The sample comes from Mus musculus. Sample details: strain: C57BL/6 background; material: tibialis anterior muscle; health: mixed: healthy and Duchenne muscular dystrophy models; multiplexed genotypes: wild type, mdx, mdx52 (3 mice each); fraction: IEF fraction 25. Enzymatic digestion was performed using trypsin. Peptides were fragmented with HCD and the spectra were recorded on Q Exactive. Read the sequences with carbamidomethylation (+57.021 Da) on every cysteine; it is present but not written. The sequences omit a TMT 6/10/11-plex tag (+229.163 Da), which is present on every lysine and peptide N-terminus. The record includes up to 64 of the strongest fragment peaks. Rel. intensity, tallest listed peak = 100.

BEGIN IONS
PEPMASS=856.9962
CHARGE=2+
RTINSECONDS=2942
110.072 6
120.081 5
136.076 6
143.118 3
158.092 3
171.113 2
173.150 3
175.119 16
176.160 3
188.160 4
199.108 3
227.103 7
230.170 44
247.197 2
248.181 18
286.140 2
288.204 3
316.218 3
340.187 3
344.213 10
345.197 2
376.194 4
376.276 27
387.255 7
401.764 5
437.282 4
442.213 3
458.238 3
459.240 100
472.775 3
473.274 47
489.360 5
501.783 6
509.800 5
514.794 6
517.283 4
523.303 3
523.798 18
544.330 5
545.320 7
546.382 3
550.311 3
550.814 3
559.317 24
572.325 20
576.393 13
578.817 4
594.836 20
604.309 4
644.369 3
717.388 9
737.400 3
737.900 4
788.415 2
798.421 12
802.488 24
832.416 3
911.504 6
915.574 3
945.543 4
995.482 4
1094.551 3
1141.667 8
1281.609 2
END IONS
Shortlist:
1. NDIPEIPESIK	firm
PTMs: only the fixed ones | Formula: C71[13C]8H131N15[15N]2O24 | Precursor error: +1.0 ppm | Explained intensity: 49% | Bond coverage: 8 of 10 | Protein match: Protein scribble homolog (Scrib, Q80U72) | Residues: 92-102 | Neutral mass: 1711.978 Da
Identified fragments: 376.28 y1; 489.36 y2; 576.39 y3; 802.49 y5; 915.57 y6; 1141.67 y8; 344.21 b1; 459.24 b2; 572.33 b3; 798.42 b5; 911.50 b6; 442.21 b2-NH3; 316.22 a1; 544.33 a3; 199.11 internal-PE-CO; 227.10 internal-PE; 340.19 internal-IPE; 230.17 tag ion